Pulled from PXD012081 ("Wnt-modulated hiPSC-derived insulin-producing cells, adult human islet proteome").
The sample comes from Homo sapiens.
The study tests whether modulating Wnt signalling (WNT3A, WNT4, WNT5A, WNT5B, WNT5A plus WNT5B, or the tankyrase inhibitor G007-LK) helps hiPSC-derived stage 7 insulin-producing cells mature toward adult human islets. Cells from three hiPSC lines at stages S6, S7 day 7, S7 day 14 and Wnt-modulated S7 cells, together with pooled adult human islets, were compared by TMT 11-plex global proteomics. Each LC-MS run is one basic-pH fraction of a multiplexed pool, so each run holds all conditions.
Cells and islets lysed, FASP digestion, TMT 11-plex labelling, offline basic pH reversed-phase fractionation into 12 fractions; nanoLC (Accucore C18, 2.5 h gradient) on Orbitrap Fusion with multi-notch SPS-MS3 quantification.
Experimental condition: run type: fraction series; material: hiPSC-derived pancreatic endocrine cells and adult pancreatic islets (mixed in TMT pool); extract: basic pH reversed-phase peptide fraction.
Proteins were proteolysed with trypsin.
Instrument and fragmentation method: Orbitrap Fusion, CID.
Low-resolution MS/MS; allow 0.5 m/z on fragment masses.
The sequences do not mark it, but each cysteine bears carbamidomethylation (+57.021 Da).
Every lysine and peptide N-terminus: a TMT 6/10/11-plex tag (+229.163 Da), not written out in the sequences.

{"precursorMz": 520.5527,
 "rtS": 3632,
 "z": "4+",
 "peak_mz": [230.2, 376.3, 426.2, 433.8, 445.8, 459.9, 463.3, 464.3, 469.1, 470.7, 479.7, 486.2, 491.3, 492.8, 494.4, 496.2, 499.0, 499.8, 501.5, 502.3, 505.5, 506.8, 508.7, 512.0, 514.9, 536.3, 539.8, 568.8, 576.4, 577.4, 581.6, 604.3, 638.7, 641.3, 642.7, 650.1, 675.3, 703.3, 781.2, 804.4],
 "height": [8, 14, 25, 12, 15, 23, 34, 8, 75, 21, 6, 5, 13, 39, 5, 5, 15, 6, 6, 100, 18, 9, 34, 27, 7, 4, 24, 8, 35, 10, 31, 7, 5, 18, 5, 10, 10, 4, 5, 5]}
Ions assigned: 376.3 (y1+ +K); 463.3 (y2+ +S); 576.4 (y3+ +L); 804.4 (y5+ +EV); 581.6 (y6++ +K); 650.1 (y7++ +H); 433.8 (y7+++); 781.2 (b4+); 459.9 (b5++ +H); 426.2 (b6+++ +K); 703.3 (b7++ +E); 469.1 (b7+++); 502.3 (b8+++ +V); 539.8 (b9+++ +L); 568.8 (b10+++ +S); 464.3 (y2+ iso1); 577.4 (y3+ iso1)
Proposed sequence: YDSWHKEVLSK
Confidence: 99%
Runners-up: -
Mods: only the fixed ones; Molecular formula: C88[13C]12H154N19[15N]3O25; Theoretical neutral mass: 2078.1769 Da; Precursor mass error: +2.3 ppm; Species: Homo sapiens; Observed mass: 2078.182 Da; Order not shown by the fragments: Y1-W4